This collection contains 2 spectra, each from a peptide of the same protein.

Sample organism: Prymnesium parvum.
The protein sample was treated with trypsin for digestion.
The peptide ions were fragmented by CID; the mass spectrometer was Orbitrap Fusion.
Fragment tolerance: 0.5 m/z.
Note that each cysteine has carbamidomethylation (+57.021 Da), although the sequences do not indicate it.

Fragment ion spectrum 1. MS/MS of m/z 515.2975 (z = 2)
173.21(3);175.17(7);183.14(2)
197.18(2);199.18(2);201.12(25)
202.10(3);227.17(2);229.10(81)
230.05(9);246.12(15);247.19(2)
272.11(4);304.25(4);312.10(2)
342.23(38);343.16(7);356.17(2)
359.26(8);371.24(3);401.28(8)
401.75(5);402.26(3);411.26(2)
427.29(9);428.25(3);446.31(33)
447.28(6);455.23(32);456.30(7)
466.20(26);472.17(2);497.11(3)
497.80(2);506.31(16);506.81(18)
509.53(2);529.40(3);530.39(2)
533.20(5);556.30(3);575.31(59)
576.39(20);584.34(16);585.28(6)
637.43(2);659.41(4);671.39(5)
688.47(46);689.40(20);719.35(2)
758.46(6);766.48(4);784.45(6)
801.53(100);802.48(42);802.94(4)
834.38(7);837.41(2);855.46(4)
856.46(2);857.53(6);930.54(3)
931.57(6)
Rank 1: VELLESIAR
Confidence: almost certain, 99%
Peak labels:
173.21(3) none;175.17(7) y1;183.14(2) none
197.18(2) none;199.18(2) none;201.12(25) a2
202.10(3) none;227.17(2) none;229.10(81) b2
230.05(9) none;246.12(15) y2;247.19(2) none
272.11(4) none;304.25(4) none;312.10(2) none
342.23(38) b3;343.16(7) none;356.17(2) none
359.26(8) y3;371.24(3) none;401.28(8) y7^2+
401.75(5) none;402.26(3) none;411.26(2) none
427.29(9) a4;428.25(3) none;446.31(33) y4
447.28(6) y4 M+1;455.23(32) b4;456.30(7) b4 M+1
466.20(26) y8^2+;472.17(2) none;497.11(3) none
497.80(2) none;506.31(16) parent-H2O^2+;506.81(18) none
509.53(2) none;529.40(3) none;530.39(2) none
533.20(5) none;556.30(3) none;575.31(59) y5
576.39(20) y5 M+1;584.34(16) b5;585.28(6) b5 M+1
637.43(2) none;659.41(4) none;671.39(5) none
688.47(46) y6;689.40(20) y6 M+1;719.35(2) none
758.46(6) none;766.48(4) b7-H2O;784.45(6) none
801.53(100) y7;802.48(42) y7 M+1;802.94(4) none
834.38(7) none;837.41(2) b8-H2O;855.46(4) b8
856.46(2) b8 M+1;857.53(6) none;930.54(3) y8
931.57(6) none

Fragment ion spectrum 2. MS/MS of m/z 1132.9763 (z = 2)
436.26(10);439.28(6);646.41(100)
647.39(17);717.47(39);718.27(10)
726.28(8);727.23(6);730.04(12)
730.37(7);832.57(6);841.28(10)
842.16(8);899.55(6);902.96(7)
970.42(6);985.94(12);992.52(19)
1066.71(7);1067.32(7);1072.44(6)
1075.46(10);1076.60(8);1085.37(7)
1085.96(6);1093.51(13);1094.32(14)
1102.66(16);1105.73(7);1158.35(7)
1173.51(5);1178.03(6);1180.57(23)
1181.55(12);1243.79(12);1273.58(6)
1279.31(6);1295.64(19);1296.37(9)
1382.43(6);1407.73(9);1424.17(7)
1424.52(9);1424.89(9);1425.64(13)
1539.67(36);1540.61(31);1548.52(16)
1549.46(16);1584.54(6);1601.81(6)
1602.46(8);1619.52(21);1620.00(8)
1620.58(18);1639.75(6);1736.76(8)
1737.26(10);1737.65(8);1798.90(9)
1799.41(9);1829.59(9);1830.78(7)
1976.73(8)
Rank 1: VGYFCVDEDSTCDAPLFNR
Confidence: almost certain, 99%
Peak labels:
436.26(10) y3;439.28(6) a4;646.41(100) y5
647.39(17) y5 M+1;717.47(39) y6;718.27(10) y6 M+1
726.28(8) b6;727.23(6) none;730.04(12) none
730.37(7) none;832.57(6) y7;841.28(10) b7
842.16(8) none;899.55(6) none;902.96(7) none
970.42(6) b8;985.94(12) none;992.52(19) y8
1066.71(7) none;1067.32(7) b9-H2O;1072.44(6) none
1075.46(10) none;1076.60(8) none;1085.37(7) b9
1085.96(6) none;1093.51(13) y9;1094.32(14) none
1102.66(16) none;1105.73(7) none;1158.35(7) none
1173.51(5) none;1178.03(6) none;1180.57(23) y10
1181.55(12) y10 M+1;1243.79(12) none;1273.58(6) b11
1279.31(6) none;1295.64(19) y11;1296.37(9) none
1382.43(6) none;1407.73(9) none;1424.17(7) none
1424.52(9) y12;1424.89(9) none;1425.64(13) none
1539.67(36) y13;1540.61(31) y13 M+1;1548.52(16) b13
1549.46(16) b13 M+1;1584.54(6) none;1601.81(6) none
1602.46(8) none;1619.52(21) b14;1620.00(8) none
1620.58(18) none;1639.75(6) none;1736.76(8) none
1737.26(10) none;1737.65(8) none;1798.90(9) y15
1799.41(9) none;1829.59(9) none;1830.78(7) none
1976.73(8) b17

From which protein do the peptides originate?
glutamine--tRNA ligase (AB1Y20_008785, A0AB34ITD5).

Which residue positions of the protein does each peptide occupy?
VELLESIAR (449-457), VGYFCVDEDSTCDAPLFNR (671-689).

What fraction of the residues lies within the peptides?
The peptides cover 28 of the 702 residues, i.e. 4%.